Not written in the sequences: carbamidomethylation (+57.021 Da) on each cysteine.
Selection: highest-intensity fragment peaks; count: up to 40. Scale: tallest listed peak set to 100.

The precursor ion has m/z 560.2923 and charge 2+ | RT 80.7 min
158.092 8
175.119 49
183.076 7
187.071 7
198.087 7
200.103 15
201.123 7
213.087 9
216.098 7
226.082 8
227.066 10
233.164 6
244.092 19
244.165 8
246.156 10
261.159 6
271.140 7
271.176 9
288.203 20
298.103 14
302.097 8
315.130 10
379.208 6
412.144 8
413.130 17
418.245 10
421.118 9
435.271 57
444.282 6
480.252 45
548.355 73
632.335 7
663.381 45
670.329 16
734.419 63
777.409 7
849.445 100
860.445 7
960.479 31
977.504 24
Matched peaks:
| m/z | ion |
|---|---|
| 175.12 | y1 +R |
| 288.20 | y2 +L |
| 435.27 | y3 +F |
| 548.36 | y4 +I |
| 663.38 | y5 +D |
| 734.42 | y6 +A |
| 849.45 | y7 +D |
| 977.50 | y8 +Q |
| 271.14 | b3 +AAQ |
| 158.09 | y1-17 |
| 271.18 | y2-17 |
| 418.25 | y3-17 |
| 960.48 | y8-17 |
| 480.25 | y8-18(2+) |
| 187.07 | internal-DA |
| 200.10 | internal-AQ |
| 216.10 | internal-QD-28 |
| 233.16 | internal-IF-28 |
| 244.09 | internal-QD |
| 261.16 | internal-IF |
| 302.10 | internal-DAD |
| 315.13 | internal-AQD |
Assignment: AAQDADIFLR (almost certain)
Molecular formula: C49H78N14O16 | Theoretical neutral mass: 1118.5720 Da | Precursor mass error: -1.8 ppm | Intensity explained: 79% | Bonds covered: 8 of 9 | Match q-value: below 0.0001 | From protein: Methionyl-tRNA formyltransferase (fmt, Q5LNI8) | Residues: 282-291 | Organism: Ruegeria pomeroyi | Stretches of unproven order: none

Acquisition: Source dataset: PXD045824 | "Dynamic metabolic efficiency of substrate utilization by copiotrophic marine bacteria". Species listed for the study: Alteromonas macleodii and Ruegeria pomeroyi DSS-3. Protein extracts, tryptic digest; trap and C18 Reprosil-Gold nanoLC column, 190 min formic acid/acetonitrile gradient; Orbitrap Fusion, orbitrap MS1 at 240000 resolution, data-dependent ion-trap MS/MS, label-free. Recorded for this sample: strain: DSS-3; material: cells; medium: acetate. The protein sample was treated with trypsin for digestion. Note that the instrument was Orbitrap Fusion.